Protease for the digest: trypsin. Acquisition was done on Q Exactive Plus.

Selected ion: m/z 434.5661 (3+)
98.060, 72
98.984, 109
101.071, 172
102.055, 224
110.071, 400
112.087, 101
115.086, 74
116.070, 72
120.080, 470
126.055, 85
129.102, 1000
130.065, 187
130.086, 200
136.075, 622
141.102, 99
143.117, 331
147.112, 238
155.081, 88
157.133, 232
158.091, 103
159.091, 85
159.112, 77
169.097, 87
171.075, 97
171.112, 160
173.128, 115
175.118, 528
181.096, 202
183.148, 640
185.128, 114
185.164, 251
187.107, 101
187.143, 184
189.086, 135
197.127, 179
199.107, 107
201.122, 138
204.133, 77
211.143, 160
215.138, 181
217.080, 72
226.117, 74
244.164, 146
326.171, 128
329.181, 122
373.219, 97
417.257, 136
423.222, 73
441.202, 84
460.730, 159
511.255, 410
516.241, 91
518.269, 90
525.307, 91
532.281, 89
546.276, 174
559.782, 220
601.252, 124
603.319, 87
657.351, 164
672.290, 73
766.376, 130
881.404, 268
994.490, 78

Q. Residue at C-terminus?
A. R (arginine).

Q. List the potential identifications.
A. LPPIDYADKNR
Match confidence: 99%
Also possible: n/a

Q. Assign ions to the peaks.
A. 175.118 = y(1), 417.257 = y(3), 532.281 = y(4), 603.319 = y(5), 766.376 = y(6), 881.404 = y(7), 441.202 = y(7)(2+), 994.490 = y(8), 546.276 = y(9)(2+), 211.143 = b(2), 158.091 = y(1)-NH3, 183.148 = a(2), 326.171 = internal-PID, 423.222 = internal-PPID, 112.087 = R-NH3 immonium, 136.075 = Y immonium

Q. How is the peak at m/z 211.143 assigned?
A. mz=211.143; ion=b(2); description=the first 2 residues (LP), charge 1+